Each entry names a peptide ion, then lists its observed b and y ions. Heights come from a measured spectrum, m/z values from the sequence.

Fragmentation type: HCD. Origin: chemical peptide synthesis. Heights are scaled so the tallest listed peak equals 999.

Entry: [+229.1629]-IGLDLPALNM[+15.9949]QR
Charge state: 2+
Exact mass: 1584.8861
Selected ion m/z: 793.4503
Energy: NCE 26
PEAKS
175.119   90 <y1+> | 303.178   30 <y2+> |
343.254   320 <b1+> | 400.276   70 <b2+> |
513.360   140 <b3+> | 564.256   20 <y4+> |
628.387   999 <b4+> | 677.340   10 <y5+> |
741.471   360 <b5+> | 838.524   20 <b6+> |
845.430   250 <y7+> | 909.561   70 <b7+> |
958.514   529 <y8+> | 1022.645   70 <b8+> |
1073.541   80 <y9+> | 1136.688   40 <b9+> |
1186.625   20 <y10+> | 1243.646   150 <y11+> |
1283.723   10 <b10+> | 1411.782   20 <b11+>
$$$$

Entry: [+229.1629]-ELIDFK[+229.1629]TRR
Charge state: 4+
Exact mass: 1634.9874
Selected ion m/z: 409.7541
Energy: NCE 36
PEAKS
166.114   20 <y2++> | 175.119   529 <y1+> |
216.638   20 <y3++> | 312.870   809 <y5+++> |
331.220   250 <y2+> | 351.212   30 <y6+++> |
359.213   999 <b1+> | 395.266   30 <y4++> |
426.601   70 <y8+++> | 432.268   40 <y3+> |
468.801   80 <y5++> | 472.297   859 <b2+> |
487.966   50 <b8+++> | 526.314   110 <y6++> |
582.856   50 <y7++> | 585.381   180 <b3+> |
602.871   40 <b6++> | 639.398   70 <y8++> |
653.395   30 <b7++> | 700.408   619 <b4+>
$$$$

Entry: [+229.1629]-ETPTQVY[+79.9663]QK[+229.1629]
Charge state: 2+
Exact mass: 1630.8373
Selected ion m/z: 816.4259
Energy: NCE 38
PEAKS
359.213   999 <b1+> | 376.276   589 <y1+> |
460.260   919 <b2+> | 504.334   280 <y2+> |
557.313   30 <b3+> | 658.361   150 <b4+> |
747.364   430 <y3+> | 786.419   410 <b5+> |
846.432   240 <y4+> | 885.488   240 <b6+> |
1075.539   110 <y6+> | 1128.518   90 <b7+> |
1172.591   360 <y7+> | 1256.576   70 <b8+> |
1273.639   100 <y8+>
$$$$

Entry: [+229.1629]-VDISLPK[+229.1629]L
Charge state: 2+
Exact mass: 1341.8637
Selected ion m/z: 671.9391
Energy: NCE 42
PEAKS
329.239   300 <b1+> | 444.266   999 <b2+> |
489.360   60 <y2+> | 557.350   210 <b3+> |
586.413   879 <y3+> | 606.392   40 <b7++> |
644.382   470 <b4+> | 699.497   90 <y4+> |
757.466   190 <b5+> | 786.529   100 <y5+> |
854.518   10 <b6+> | 899.613   60 <y6+> |
1014.640   50 <y7+>
$$$$

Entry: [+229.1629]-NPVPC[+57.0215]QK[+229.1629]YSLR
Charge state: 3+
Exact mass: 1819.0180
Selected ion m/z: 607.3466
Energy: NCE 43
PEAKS
175.119   330 <y1+> | 288.203   40 <y2+> |
344.213   999 <b1+> | 375.235   40 <y3+> |
441.266   190 <b2+> | 538.298   50 <y4+> |
540.334   250 <b3+> | 592.326   20 <y7++> |
640.853   300 <y8++> | 641.871   80 <b7++> |
690.387   20 <y9++> | 723.402   10 <b8++> |
738.913   100 <y10++> | 766.918   20 <b9++> |
797.418   20 <b5+> | 895.556   10 <y5+> |
925.476   10 <b6+> | 1183.646   10 <y7+> |
1280.698   150 <y8+> | 1379.767   10 <y9+>
$$$$

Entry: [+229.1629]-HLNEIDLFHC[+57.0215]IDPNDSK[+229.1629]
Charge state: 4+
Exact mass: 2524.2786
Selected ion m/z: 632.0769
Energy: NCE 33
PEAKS
232.158   30 <y2++> | 240.660   20 <b2++> |
297.682   430 <b3++> | 362.203   649 <b4++> |
367.229   400 <b1+> | 376.276   689 <y1+> |
395.219   200 <y5++> | 418.745   90 <b5++> |
450.245   50 <b9+++> | 463.308   969 <y2+> |
476.258   460 <b6++> | 480.313   180 <b2+> |
503.589   100 <b10+++> | 532.801   120 <b7++> |
578.335   679 <y3+> | 579.626   70 <b12+++> |
594.356   140 <b3+> | 657.819   30 <y9++> |
674.864   210 <b9++> | 692.378   260 <y4+> |
723.399   410 <b4+> | 754.880   190 <b10++> |
789.430   240 <y5+> | 811.422   90 <b11++> |
836.483   50 <b5+> | 845.409   50 <y12++> |
868.935   999 <b12++> | 904.457   80 <y6+> |
951.510   240 <b6+> | 1017.541   50 <y7+> |
1064.594   150 <b7+> | 1211.662   270 <b8+>
$$$$